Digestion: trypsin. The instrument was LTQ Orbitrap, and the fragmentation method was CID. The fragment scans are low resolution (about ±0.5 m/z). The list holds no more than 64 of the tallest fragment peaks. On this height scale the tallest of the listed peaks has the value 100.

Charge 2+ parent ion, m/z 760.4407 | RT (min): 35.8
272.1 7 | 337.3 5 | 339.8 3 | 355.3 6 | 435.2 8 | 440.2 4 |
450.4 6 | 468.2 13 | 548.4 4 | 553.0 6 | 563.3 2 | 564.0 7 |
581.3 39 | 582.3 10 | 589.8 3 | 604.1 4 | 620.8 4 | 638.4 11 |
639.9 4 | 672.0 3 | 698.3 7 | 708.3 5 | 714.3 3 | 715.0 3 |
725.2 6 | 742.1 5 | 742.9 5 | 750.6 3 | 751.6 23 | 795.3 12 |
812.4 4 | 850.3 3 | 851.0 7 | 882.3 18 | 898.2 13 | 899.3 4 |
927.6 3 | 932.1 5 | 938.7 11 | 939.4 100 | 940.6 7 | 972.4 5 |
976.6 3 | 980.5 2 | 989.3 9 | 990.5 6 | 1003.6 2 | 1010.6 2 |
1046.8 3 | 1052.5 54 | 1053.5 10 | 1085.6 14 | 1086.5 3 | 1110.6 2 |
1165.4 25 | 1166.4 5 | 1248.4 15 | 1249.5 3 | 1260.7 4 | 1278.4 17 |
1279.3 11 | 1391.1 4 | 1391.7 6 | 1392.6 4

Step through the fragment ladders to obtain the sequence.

In neutral form, the 2+ precursor at m/z 760.4407 has a mass of 1518.867 Da.

y series | from C-terminus | start H2O + H+ (19.018):
y2 272.1: +253.1 = maybe P + R; order not shown
y3 435.2: +163.1 = Y
y4 548.4: +113.2 = L/I
y6 795.3: +246.9 = maybe C(+57.02) + S; order not shown
y7 882.3: +87.0 = S
y8 939.4: +57.1 = G
y9 1052.5: +113.1 = L/I
y10 1165.4: +112.9 = L/I
y11 1278.4: +113.0 = L/I
y12 1391.7: +113.3 = L/I
Subtracting the last y ion from MH+: 128.2 = K/Q

Starting from a proton (1.007), the b series reads from the N-terminus:
b? 355.3: +354.3 = a stretch of undetermined residues
b? 468.2: +112.9 = L/I
b? 581.3: +113.1 = L/I
b? 638.4: +57.1 = G
b? 725.2: +86.8 = S
b? 812.4: +87.2 = S
b? 972.4: +160.0 = C(+57.02)
b? 1085.6: +113.2 = L/I
b? 1248.4: +162.8 = Y
(MH+ - H2O) less the final b ion: 253.5 = maybe P + R; order not shown

These steps get as far as (K/Q)LLLLGSSC(cam)LY<gap 253.1>, leaving the gaps open. L = Leu or Ile.

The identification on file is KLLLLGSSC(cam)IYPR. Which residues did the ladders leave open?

The gap of 253.1 is PR, calculated 253.154.
The whole peptide comes to 1518.859 Da, against 1518.867 measured.

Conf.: 0.99
Assignments:
272.1	y2
435.2	y3
548.4	y4
795.3	y6
882.3	y7
939.4	y8
1052.5	y9
1165.4	y10
1278.4	y11
639.9	y11++
1391.7	y12
355.3	b3
468.2	b4
581.3	b5
638.4	b6
725.2	b7
812.4	b8
972.4	b9
1085.6	b10
1248.4	b11
1260.7	y11-H2O
337.3	b3-H2O
450.4	b4-H2O
563.3	b5-H2O
440.2	a4
751.6	precursor-H2O++
582.3	b5 isotope
940.6	y8 isotope
1053.5	y9 isotope
1086.5	b10 isotope
1166.4	y10 isotope
1249.5	b11 isotope
1279.3	y11 isotope
1392.6	y12 isotope